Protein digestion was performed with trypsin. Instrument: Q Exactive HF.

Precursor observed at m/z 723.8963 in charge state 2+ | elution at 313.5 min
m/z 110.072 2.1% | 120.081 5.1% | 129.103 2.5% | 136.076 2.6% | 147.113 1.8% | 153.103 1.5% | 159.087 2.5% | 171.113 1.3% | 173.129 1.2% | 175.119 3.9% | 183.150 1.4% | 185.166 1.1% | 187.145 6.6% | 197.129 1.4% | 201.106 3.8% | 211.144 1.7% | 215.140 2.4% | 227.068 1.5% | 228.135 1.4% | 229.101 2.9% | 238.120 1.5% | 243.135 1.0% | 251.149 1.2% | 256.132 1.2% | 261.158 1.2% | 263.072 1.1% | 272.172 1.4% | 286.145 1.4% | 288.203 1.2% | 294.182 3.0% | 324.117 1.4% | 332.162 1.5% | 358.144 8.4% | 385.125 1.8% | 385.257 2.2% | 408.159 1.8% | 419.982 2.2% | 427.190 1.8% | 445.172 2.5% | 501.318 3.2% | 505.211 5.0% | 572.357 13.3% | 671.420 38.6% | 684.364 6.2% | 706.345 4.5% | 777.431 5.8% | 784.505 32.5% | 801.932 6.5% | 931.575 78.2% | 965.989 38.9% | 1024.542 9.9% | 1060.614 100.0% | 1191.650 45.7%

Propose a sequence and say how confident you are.
ASPMEFLVANVLR
Match confidence: firm, 99%

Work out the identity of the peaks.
[(175.12, "y1"), (288.20, "y2"), (501.32, "y4"), (572.36, "y5"), (671.42, "y6"), (784.51, "y7"), (931.58, "y8"), (1060.61, "y9"), (1191.65, "y10"), (256.13, "b3"), (238.12, "b3-H2O"), (228.14, "a3"), (171.11, "int VA"), (201.11, "int PM-CO"), (229.10, "int PM"), (261.16, "int FL"), (358.14, "int PME"), (408.16, "int MEF"), (505.21, "int PMEF"), (120.08, "imm. F")]

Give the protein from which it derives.
Translation initiation factor eIF2B subunit beta (BN1205_097090, A0A125YQU8, Toxoplasma gondii), residues 309 to 321.